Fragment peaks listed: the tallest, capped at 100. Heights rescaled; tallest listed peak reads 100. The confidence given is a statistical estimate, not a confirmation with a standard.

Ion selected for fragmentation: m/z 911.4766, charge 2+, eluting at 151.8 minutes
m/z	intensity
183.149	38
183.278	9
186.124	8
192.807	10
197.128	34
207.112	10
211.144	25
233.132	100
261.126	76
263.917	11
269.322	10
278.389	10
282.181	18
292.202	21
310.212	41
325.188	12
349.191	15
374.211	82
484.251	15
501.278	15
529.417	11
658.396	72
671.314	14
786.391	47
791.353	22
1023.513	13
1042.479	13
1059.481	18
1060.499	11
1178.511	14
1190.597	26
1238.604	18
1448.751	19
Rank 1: M[Oxidation]ILPINTYSDPVLAMK
Confidence: probable, 90%
PTMs: oxidation on M1
Molecular formula: C82H136N18O24S2
Calculated mass: 1820.9416 Da
Precursor error: -1.6 ppm
Bonds covered: 6 of 15
Source protein: Peptide deformylase (def, Q8KCG7)
Position in protein: 1-16
Neutral mass: 1820.939 Da
Labelled peaks:
- int. LP-CO, 183.149
- b2-CH4SO, 197.128
- int. LP, 211.144
- a2, 233.132
- b2, 261.126
- b3-CH4SO, 310.212
- int. PIN, 325.188
- y3, 349.191
- b3, 374.211
- y6, 658.396
- y9, 1023.513
- y11, 1238.604
- y13, 1448.751

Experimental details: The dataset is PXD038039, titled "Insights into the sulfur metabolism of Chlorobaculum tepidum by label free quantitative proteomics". Sample: Chlorobaculum tepidum TLS. Proteins were proteolysed with trypsin. Precursor fragmentation: HCD.